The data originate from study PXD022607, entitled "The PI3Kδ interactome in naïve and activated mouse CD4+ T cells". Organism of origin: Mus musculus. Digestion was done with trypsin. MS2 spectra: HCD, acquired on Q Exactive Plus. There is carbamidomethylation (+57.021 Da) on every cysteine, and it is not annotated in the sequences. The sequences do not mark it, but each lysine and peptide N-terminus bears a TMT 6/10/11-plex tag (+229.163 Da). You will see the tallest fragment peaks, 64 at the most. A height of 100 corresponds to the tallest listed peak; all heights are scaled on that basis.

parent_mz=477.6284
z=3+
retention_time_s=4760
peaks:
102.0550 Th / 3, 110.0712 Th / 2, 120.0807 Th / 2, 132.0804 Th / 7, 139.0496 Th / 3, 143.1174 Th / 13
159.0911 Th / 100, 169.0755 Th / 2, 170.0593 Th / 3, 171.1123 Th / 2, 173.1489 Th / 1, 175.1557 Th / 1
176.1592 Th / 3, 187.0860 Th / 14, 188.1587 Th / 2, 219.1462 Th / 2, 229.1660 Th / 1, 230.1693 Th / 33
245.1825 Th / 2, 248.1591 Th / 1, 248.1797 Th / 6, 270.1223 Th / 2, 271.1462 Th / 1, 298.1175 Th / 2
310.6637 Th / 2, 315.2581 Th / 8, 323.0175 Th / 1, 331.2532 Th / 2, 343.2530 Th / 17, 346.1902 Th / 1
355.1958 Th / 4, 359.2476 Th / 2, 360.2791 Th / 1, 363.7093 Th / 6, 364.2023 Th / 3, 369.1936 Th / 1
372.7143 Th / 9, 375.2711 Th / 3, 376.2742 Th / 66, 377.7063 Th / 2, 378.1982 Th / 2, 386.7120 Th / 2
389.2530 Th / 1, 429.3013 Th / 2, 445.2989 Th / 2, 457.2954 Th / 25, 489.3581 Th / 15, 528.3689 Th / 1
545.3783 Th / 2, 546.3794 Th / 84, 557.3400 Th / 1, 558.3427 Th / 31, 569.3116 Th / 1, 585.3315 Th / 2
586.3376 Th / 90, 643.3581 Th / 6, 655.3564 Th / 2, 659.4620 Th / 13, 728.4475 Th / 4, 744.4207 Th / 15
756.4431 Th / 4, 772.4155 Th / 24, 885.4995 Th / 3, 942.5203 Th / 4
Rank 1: INEWLGIK (99%)
Molecular formula: C62[13C]8H113N13[15N]2O16
Calculated monoisotopic mass: 1429.8699 Da
Error: -4.5 ppm
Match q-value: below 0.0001
Species: Mus musculus
Measured neutral mass: 1429.863 Da
Order not shown by the fragments: none
Fragment annotation:
m/z 376.2742: y1
m/z 489.3581: y2
m/z 245.1825: y2(2+)
m/z 546.3794: y3
m/z 659.4620: y4
m/z 343.2530: b1
m/z 457.2954: b2
m/z 586.3376: b3
m/z 772.4155: b4
m/z 885.4995: b5
m/z 942.5203: b6
m/z 359.2476: y1-17
m/z 528.3689: y3-18
m/z 569.3116: b3-17
m/z 315.2581: a1
m/z 429.3013: a2
m/z 558.3427: a3
m/z 744.4207: a4
m/z 143.1174: int LG-28
m/z 171.1123: int LG
m/z 102.0550: E immonium
m/z 159.0911: W immonium
m/z 230.1693: cleaved tag